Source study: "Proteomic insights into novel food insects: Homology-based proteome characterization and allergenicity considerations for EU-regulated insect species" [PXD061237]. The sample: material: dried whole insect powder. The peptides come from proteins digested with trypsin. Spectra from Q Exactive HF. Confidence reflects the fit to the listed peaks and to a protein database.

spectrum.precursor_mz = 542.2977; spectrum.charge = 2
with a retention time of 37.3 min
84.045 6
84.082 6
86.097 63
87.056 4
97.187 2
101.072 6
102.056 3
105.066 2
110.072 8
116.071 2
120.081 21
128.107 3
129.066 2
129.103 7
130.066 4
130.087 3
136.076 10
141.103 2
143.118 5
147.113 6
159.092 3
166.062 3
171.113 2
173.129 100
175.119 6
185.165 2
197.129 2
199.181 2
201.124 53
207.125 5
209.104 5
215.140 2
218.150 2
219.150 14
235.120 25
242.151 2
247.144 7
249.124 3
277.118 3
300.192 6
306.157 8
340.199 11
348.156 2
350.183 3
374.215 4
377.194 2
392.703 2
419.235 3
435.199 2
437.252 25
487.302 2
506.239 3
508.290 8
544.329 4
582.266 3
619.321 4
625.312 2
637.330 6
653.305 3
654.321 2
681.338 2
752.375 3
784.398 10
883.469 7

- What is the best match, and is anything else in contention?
  SIVFEAPHAL (prob. 99%)

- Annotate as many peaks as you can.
  immonium E-H2O	84.045
immonium L/I	86.097
immonium E	102.056
immonium H	110.072
immonium F	120.081
a2+	173.129
b2+	201.124
int(PH-CO)	207.125
int(HA)	209.104
int(VF-CO)	219.150
int(PH)	235.120
int(VF)	247.144
int(FE-CO)	249.124
int(FE)	277.118
b3+	300.192
int(APH)	306.157
y3+	340.199
int(FEA)	348.156
int(APHA)	377.194
y7++	392.703
int(EAPH)	435.199
y4+	437.252
y5+	508.290
y6-H2O+	619.321
y6+	637.330
y7+	784.398
y8+	883.469